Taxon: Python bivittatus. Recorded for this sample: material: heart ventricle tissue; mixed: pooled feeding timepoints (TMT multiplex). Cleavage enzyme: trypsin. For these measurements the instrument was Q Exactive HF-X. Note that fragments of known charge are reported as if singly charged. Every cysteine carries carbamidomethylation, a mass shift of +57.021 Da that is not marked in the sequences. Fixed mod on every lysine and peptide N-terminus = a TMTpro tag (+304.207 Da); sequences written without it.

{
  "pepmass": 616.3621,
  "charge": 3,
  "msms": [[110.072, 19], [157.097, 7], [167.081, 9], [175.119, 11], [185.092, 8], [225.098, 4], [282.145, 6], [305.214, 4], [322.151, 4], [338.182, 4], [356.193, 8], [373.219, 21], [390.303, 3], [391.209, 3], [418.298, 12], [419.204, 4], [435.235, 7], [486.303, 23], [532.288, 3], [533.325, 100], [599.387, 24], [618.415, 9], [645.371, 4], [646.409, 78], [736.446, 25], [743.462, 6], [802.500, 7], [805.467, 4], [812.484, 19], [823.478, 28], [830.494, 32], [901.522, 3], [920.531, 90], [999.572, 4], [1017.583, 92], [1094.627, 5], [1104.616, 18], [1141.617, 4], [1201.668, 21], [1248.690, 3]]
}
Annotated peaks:
m/z 175.119: y1 +R
m/z 373.219: y3 +PT
m/z 486.303: y4 +I
m/z 599.387: y5 +I
m/z 736.446: y6 +H
m/z 823.478: y7 +S
m/z 920.531: y8 +P
m/z 1017.583: y9 +P
m/z 1104.616: y10 +S
m/z 1201.668: y11 +P
m/z 418.298: b1 +L
m/z 533.325: b2 +D
m/z 646.409: b3 +I
m/z 743.462: b4 +P
m/z 830.494: b5 +S
m/z 1248.690: b9
m/z 356.193: y3-NH3
m/z 805.467: y7-H2O
m/z 999.572: y9-H2O
m/z 812.484: b5-H2O
m/z 390.303: a1
m/z 618.415: a3
m/z 802.500: a5
m/z 157.097: int(PS-CO)
m/z 167.081: int(PS-H2O)
m/z 185.092: int(PS)
m/z 225.098: int(SH)
m/z 282.145: int(PSP)
m/z 322.151: int(PSH)
m/z 338.182: int(SHI)
m/z 419.204: int(PPSH)
m/z 435.235: int(PSHI)
m/z 532.288: int(PPSHI)
m/z 645.371: int(PPSHII)
m/z 110.072: imm H
m/z 305.214: whole tag
Assignment: LDIPSPPSHIIPTR
Confidence: very high, 99%
Error: +0.4 ppm
Explained intensity: 98%
Cleavages seen: 12 of 13
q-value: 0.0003
Protein's organism: Python bivittatus
Observed mass: 1846.064 Da